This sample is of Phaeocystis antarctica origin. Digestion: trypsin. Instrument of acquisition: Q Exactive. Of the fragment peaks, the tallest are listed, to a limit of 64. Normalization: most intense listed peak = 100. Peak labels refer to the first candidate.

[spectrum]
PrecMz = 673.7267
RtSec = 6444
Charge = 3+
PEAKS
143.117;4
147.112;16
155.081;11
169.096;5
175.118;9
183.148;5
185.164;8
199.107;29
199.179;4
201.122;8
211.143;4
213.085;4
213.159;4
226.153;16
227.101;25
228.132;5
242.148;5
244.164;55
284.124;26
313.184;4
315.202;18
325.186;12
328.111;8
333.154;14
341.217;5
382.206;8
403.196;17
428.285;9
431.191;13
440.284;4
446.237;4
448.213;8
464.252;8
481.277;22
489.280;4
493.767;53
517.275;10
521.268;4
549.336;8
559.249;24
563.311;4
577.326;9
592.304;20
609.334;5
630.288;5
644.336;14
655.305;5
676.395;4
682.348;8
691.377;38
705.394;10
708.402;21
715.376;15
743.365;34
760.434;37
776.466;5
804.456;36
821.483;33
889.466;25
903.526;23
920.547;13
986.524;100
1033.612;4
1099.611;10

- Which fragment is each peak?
  147.112 y1 +K; 244.164 y2 +P; 315.202 y3 +A; 428.285 y4 +L; 760.434 y7 +GFQ; 889.466 y8 +E; 986.524 y9 +P; 493.767 y9 2+; 1099.611 y10 +L; 155.081 b2 +GP; 382.206 b4 +LN; 481.277 b5 +V; 609.334 b7 +GA; 708.402 b8 +V; 821.483 b9 +L; 920.547 b10 +V; 226.153 y2-H2O; 464.252 b5-NH3; 521.268 b6-NH3; 592.304 b7-NH3; 691.377 b8-NH3; 804.456 b9-NH3; 903.526 b10-NH3; 169.096 int. AP; 183.148 int. PL-CO; 185.164 int. VL-CO; 199.107 int. PE-CO; 211.143 int. PL; 213.159 int. VL; 227.101 int. PE; 228.132 int. LN; 242.148 int. QL; 284.124 int. PEG; 313.184 int. QLA; 325.186 int. PLN; 333.154 int. GFQ; 341.217 int. GAVL; 431.191 int. PEGF; 446.237 int. GFQL; 559.249 int. PEGFQ

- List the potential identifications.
  GPLNVGAVLVLPEGFQLAPK
Confidence: 0.99

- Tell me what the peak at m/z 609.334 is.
  m/z 609.334 = b7; the first 7 residues (GPLNVGA), charge 1+.

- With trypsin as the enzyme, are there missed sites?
  Zero missed sites.

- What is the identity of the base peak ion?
  Identity of m/z 986.524: y9 - the last 9 residues (PEGFQLAPK), charge 1+.

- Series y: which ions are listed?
  y1, y2, y3, y4, y7, y8, y9 and y10.